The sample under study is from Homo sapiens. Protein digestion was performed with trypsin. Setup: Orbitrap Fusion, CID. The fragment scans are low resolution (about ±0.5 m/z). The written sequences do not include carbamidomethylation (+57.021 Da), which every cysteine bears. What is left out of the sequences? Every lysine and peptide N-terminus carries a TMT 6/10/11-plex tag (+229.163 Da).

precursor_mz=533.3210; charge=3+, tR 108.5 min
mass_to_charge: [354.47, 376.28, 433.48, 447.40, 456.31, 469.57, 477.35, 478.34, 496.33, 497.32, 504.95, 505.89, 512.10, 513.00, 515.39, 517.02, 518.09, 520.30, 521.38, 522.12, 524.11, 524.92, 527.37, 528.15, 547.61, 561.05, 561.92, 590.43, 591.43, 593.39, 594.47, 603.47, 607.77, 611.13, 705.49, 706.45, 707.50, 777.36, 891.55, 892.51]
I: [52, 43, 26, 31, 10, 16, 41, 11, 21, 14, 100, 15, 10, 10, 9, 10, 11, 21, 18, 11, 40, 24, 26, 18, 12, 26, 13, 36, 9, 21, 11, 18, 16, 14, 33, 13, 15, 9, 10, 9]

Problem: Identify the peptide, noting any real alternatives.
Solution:
- IIHNWDLTK 0.99

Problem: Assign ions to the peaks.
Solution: {"376.28": "y1+", "477.35": "y2+", "590.43": "y3+", "705.49": "y4+", "891.55": "y5+", "456.31": "b2+", "593.39": "b3+", "707.50": "b4+", "354.47": "b4++", "447.40": "b5++", "504.95": "b6++", "527.37": "parent-H2O+++", "478.34": "y2+ isotope", "591.43": "y3+ isotope", "706.45": "y4+ isotope"}

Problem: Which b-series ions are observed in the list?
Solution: b2, b3, b4, b5 and b6.

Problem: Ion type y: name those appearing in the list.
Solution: y1, y2, y3, y4 and y5.